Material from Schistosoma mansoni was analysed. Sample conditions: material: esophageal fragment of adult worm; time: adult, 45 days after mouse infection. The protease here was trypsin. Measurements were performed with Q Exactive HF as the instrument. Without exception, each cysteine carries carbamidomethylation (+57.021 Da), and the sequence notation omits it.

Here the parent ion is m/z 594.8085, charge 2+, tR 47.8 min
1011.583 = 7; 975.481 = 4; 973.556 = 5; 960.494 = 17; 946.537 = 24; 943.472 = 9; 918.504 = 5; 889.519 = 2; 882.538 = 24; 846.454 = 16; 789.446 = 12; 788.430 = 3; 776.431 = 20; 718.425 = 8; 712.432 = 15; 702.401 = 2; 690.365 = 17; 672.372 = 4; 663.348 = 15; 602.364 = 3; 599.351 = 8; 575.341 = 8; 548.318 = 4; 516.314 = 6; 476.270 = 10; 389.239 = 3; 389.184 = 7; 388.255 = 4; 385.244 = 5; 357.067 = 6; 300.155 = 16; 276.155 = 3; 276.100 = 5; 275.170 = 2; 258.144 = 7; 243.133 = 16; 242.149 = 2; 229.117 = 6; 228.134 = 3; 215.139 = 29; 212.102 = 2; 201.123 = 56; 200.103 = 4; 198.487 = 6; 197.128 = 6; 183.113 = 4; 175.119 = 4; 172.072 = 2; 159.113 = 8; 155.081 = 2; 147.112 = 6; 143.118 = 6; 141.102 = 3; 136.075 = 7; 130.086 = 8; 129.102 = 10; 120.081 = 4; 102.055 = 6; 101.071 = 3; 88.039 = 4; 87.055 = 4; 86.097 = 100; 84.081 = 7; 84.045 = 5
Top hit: DINGVDVSLEK (confidence 0.99)
Modifications: none; Formula: C50H85N13O20; Theoretical neutral mass: 1187.6034 Da; Matched intensity: 48%; Bonds covered: 8 of 10; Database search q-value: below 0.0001; Order not fixed by the main ion series: D1-I2, G4-V5
Fragment matches: 86.097 imm. L/I; 201.123 a2; 960.494 y9; 690.365 y6; 846.454 y8; 476.270 y4; 129.102 y1-H2O; 943.472 y9-NH3; 575.341 y5; 130.086 y1-NH3; 258.144 y2-H2O; 84.081 imm. K-NH3; 147.112 y1; 102.055 imm. E; 229.117 b2; 84.045 imm. E-H2O; 87.055 imm. N; 88.039 a1; 389.239 y3; 228.134 internal-IN; 276.155 y2; 172.072 internal-NG
Looks chimeric with: IEGIIM(+15.99)QLQK/2 at m/z 594.83, with 243.133 b2; 275.170 y2; 300.155 b3; 388.255 y3; 516.314 y4; 663.348 y5; 776.431 y6; 889.519 y7; 946.537 y8